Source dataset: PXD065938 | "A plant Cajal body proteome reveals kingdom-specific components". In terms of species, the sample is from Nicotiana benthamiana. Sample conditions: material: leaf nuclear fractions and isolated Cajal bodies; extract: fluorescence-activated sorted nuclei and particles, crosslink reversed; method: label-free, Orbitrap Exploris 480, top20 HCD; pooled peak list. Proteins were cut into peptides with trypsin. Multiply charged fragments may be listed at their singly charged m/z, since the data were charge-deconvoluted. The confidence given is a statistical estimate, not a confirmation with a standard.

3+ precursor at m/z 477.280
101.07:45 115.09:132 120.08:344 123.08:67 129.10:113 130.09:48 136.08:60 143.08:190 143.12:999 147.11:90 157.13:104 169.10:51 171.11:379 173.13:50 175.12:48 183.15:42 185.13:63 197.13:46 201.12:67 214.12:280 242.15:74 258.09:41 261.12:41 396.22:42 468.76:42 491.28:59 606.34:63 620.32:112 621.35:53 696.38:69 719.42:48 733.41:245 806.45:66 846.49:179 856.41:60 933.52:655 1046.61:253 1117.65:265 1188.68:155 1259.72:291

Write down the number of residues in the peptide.
The peptide has 14 residues.

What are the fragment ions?
143.12 = a2 | 933.52 = y8 | 171.11 = b2 | 1259.72 = y12 | 214.12 = internal-AAA | 1117.65 = y10 | 1046.61 = y9 | 733.41 = y6 | 143.08 = internal-AA | 846.49 = y7 | 1188.68 = y11 | 115.09 = internal-AA-28 | 129.10 = y1-18 | 620.32 = y5 | 157.13 = internal-LA-28 | 147.11 = y1 | 242.15 = b3 | 201.12 = internal-LS | 185.13 = internal-LA | 491.28 = y4 | 173.13 = internal-LS-28 | 130.09 = y1-17

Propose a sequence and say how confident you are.
#1 GLAAALSLLEESKK (prob. 99%)

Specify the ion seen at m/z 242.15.
At m/z 242.15 the ion is b3, which denotes the first 3 residues (GLA), charge 1+.

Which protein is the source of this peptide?
Thylakoid lumenal 29 kDa protein, chloroplastic (LOC104249444, A0A1U7YJA5, Nicotiana sylvestris), residues 150 to 163; number of other genes with the same peptide: 1.

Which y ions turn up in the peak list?
y1, y4, y5, y6, y7, y8, y9, y10, y11 and y12.